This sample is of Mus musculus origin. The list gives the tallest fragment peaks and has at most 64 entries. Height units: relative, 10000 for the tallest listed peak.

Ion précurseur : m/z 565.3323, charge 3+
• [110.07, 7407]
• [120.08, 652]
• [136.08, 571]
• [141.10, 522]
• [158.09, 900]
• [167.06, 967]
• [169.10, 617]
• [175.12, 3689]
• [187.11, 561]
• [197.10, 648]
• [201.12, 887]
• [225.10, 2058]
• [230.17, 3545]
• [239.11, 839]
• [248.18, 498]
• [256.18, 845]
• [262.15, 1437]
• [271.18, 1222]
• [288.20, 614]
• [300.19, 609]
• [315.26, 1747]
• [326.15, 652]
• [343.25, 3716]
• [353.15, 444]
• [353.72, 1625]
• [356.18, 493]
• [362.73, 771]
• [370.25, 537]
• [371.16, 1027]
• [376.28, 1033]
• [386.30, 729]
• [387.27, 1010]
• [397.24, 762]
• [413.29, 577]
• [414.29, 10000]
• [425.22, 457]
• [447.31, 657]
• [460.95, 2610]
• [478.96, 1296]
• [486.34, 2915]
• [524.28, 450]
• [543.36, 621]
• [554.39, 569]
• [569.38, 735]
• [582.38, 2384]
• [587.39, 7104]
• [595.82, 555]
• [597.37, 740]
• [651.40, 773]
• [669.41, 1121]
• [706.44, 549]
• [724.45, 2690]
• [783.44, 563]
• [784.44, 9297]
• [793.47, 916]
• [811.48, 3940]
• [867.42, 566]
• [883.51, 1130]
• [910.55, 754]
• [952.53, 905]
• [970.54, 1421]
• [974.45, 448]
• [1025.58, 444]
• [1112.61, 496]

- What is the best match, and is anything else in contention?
  1) (tmt)-IAPASN(deam)VSHTVVLR 99%

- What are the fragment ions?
  * 414.29 = b2
* 784.44 = b6
* 110.07 = immonium H
* 587.39 = y5
* 811.48 = y7
* 343.25 = b1
* 175.12 = y1
* 230.17 = cleaved tag
* 486.34 = y4
* 724.45 = y6
* 582.38 = b4
* 225.10 = internal SH
* 315.26 = a1
* 353.72 = y6-H2O++
* 970.54 = b8
* 271.18 = y2-NH3
* 883.51 = b7
* 669.41 = b5
* 371.16 = internal PASN(deam)
* 387.27 = y3
* 793.47 = y7-H2O
* 952.53 = b8-H2O
* 158.09 = y1-NH3
* 201.12 = internal TV
* 239.11 = internal HT
* 651.40 = b5-H2O
* 362.73 = y6++
* 397.24 = y7-H2O++
* 910.55 = y8
* 569.38 = y5-H2O
* 386.30 = a2
* 326.15 = internal SHT
* 197.10 = internal SH-CO
* 169.10 = internal AP
* 288.20 = y2
* 300.19 = internal TVV
* 554.39 = a4
* 187.11 = internal VS
* 595.82 = b10-H2O++
* 706.44 = y6-H2O
* 370.25 = y3-NH3
* 141.10 = internal AP-CO
* 1112.61 = y10
* 425.22 = internal VSHT
* 1025.58 = y9

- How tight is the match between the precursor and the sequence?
  m/z calculated: 565.3315. Resulting error: +1.5 ppm.